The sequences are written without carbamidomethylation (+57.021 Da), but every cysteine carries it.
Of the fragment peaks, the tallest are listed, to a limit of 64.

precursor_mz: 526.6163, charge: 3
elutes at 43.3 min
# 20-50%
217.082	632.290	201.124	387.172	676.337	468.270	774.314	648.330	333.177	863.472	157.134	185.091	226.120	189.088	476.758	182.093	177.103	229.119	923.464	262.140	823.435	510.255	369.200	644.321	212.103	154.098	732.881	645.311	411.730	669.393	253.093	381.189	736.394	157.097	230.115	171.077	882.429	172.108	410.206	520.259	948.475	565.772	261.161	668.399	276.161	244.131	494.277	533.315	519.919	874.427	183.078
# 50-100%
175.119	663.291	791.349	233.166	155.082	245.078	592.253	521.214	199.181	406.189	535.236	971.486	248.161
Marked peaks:
- 248.161: y2 +TK
- 874.427: y7
- 971.486: y8 +P
- 676.337: y11^2 +KDH
- 732.881: y12^2 +L
- 199.181: a2
Peptide call: ILKDHPNTYTFTK [90%]
Modifications: none
Elemental formula: C73H112N18O21
Theoretical neutral mass: 1576.8249 Da
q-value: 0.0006
Organism: Bombyx mori
Residues the ladder does not order: K3-H5, N7-F11, T12-K13

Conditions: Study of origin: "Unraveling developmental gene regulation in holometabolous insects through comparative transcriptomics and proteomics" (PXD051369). Biological source: Bombyx mori. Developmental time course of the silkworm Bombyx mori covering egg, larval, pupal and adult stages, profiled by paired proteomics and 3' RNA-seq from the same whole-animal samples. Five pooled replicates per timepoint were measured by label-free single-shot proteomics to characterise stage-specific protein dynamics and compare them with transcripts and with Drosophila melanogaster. Sample conditions: material: whole animal; time: pupa, day 3 post-pupation; stage: pupa. Proteins were subjected to digestion with trypsin. Instrument = Orbitrap Exploris 480; fragmentation = HCD.